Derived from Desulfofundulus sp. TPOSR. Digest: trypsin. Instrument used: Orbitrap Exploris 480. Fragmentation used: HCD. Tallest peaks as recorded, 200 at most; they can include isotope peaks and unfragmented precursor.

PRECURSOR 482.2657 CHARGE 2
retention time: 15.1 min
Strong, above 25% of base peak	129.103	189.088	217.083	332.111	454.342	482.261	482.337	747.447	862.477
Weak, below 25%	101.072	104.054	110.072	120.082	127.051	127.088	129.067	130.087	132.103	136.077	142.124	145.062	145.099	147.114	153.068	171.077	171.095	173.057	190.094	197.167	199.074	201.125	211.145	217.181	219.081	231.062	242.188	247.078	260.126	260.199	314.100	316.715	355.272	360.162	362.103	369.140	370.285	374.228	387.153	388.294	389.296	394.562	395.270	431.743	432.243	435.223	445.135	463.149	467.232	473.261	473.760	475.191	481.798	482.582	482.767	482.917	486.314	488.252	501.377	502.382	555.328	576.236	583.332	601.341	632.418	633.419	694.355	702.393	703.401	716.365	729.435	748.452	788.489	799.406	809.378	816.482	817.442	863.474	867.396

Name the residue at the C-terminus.
Lysine [K].

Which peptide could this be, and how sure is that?
TDDMIKIK (prob. 0.99)

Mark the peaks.
104.054 → imm(M)
129.103 → y1-H2O
130.087 → y1-NH3
147.114 → y1
189.088 → a2
199.074 → b2-H2O
217.083 → b2
219.081 → int. DM-CO
231.062 → int. DD
242.188 → y2-H2O
247.078 → int. DM
260.199 → y2
314.100 → b3-H2O
316.715 → y5++
332.111 → b3
355.272 → int. IKI
360.162 → int. DMI
362.103 → int. DDM
370.285 → y3-H2O
374.228 → y6++
388.294 → y3
389.296 → y3 iso1
431.743 → y7++
432.243 → y7++ iso1
463.149 → b4
473.261 → prec-H2O++
473.760 → prec-H2O++ iso1
475.191 → int. DDMI
486.314 → int. MIKI
501.377 → y4
502.382 → y4 iso1
576.236 → b5
632.418 → y5
633.419 → y5 iso1
729.435 → y6-H2O
747.447 → y6
748.452 → y6 iso1
799.406 → b7-H2O
862.477 → y7
863.474 → y7 iso1

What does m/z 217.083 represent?
Peak at m/z 217.083, assigned b2: the first 2 residues (TD), charge 1+.

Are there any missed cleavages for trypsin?
missed=1; after K6.

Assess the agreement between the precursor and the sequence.
By calculation the m/z is 482.2626, which means an error of +6.4 ppm.

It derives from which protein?
Phenylacetate-coenzyme A ligase (SAMN02745219_00225, A0A1M6APC6, Desulfofundulus thermosubterraneus), residues 328 to 335.